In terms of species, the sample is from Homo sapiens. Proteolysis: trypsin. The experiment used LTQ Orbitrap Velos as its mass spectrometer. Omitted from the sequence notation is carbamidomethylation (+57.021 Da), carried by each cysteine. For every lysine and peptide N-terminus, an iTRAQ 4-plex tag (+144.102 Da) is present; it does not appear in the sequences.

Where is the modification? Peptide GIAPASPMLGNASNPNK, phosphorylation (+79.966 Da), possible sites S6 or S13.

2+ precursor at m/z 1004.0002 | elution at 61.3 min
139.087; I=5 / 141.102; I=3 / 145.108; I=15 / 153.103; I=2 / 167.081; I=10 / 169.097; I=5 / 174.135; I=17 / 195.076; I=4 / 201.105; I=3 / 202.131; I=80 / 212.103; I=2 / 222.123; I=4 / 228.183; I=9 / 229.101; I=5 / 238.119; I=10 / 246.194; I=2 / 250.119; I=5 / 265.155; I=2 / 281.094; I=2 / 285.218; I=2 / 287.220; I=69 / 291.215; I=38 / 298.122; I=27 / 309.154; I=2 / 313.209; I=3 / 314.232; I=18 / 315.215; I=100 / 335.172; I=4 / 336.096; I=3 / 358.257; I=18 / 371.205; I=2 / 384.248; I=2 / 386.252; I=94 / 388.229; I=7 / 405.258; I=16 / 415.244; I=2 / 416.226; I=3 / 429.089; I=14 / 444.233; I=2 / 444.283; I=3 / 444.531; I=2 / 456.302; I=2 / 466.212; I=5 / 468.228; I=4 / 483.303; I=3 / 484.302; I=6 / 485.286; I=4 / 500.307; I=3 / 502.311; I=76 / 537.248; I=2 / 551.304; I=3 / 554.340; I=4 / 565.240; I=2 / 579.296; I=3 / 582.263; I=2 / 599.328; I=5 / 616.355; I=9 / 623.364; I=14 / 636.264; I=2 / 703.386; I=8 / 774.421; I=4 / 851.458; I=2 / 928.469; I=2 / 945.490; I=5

Site = S6; peptide = GIAPAS[Phospho]PMLGNASNPNK. The assignment to S6 agrees with y5 at 703.386, y6 at 774.421 and y8 at 945.490, while the assignment to S13 does not.

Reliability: firm
Ion assignments: 291.215 [y1]; 405.258 [y2]; 502.311 [y3]; 616.355 [y4]; 703.386 [y5]; 774.421 [y6]; 945.490 [y8]; 202.131 [b1]; 315.215 [b2]; 386.252 [b3]; 483.303 [b4]; 554.340 [b5]; 388.229 [y2-NH3]; 484.302 [y3-H2O]; 485.286 [y3-NH3]; 599.328 [y4-NH3]; 928.469 [y8-NH3]; 623.364 [b6-H3PO4]; 851.458 [b8-H3PO4]; 174.135 [a1]; 287.220 [a2]; 358.257 [a3]; 141.102 [internal AP-CO]; 169.097 [internal AP]; 201.105 [internal PM-CO]; 212.103 [internal NP]; 229.101 [internal PM]; 336.096 [internal PAS[Phospho]]; 145.108 [whole tag]